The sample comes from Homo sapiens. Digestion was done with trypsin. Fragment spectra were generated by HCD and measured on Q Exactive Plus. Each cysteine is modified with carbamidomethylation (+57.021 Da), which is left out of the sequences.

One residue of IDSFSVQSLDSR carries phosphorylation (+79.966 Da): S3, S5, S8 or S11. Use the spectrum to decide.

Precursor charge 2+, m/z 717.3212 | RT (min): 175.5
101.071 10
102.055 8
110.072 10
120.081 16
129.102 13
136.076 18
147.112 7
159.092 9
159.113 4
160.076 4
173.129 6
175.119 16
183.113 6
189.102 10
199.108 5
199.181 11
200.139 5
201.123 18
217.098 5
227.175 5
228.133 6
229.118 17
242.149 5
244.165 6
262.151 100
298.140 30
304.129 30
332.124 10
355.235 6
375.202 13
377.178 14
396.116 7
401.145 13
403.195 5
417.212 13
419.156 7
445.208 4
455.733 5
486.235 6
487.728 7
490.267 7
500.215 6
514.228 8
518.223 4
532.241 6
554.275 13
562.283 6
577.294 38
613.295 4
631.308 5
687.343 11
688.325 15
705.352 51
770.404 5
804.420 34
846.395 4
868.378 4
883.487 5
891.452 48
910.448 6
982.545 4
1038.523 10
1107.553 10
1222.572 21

Modification at S3 explains b3 at 396.116, y8 at 891.452 and y9 at 1038.523; modification at S5 does not. S3, not S8, is consistent with y5 at 577.294, y6 at 705.352 and y8 at 891.452. The assignment to S3 agrees with y2 at 262.151, y6 at 705.352 and y8 at 891.452, while the assignment to S11 does not. S3 bears the modification, and the peptide is IDS[Phospho]FSVQSLDSR.

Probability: 99%
Peaks accounted for: 262.15 y2, 705.35 y6, 891.45 y8, 577.29 y5, 804.42 y7, 298.14 b3-98, 1222.57 y11-98, 201.12 a2, 229.12 b2, 175.12 y1, 120.08 Imm-F, 688.33 y6-17, 377.18 y3, 554.28 y10-98(2+), 687.34 y6-18, 101.07 Imm-Q, 1038.52 y9, 490.27 y4, 396.12 b3, 532.24 b5-98, 228.13 internal-VQ, 631.31 b6-98, 200.14 internal-VQ-28, 445.21 b4-98, 846.40 b8-98